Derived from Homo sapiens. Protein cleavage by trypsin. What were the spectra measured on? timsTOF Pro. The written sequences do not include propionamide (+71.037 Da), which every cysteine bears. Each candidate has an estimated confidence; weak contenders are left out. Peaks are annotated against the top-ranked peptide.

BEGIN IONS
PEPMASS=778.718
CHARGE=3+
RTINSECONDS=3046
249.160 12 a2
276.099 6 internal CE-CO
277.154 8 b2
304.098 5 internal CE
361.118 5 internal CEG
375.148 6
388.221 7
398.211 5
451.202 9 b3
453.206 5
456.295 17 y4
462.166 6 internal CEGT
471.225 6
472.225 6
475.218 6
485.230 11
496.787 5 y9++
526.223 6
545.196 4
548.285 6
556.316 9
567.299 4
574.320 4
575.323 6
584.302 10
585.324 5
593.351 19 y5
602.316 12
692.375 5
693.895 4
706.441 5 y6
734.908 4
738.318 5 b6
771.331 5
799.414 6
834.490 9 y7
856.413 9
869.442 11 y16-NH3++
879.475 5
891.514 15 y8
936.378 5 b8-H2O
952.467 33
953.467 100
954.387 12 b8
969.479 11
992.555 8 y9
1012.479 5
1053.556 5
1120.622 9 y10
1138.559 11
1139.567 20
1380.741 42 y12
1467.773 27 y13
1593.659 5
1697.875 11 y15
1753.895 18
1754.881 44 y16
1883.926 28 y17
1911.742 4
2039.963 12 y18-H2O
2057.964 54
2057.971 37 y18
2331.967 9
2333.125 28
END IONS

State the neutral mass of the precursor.
2333.132 Da. Working: subtract the proton mass 1.00728 from the m/z, then multiply by 3.

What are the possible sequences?
YLCEGTESPYQTGQLHPAIR (confidence 99%)

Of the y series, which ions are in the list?
y4, y5, y6, y7, y8, y9, y10, y12, y13, y15, y16, y17 and y18.

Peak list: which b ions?
b2, b3, b6 and b8.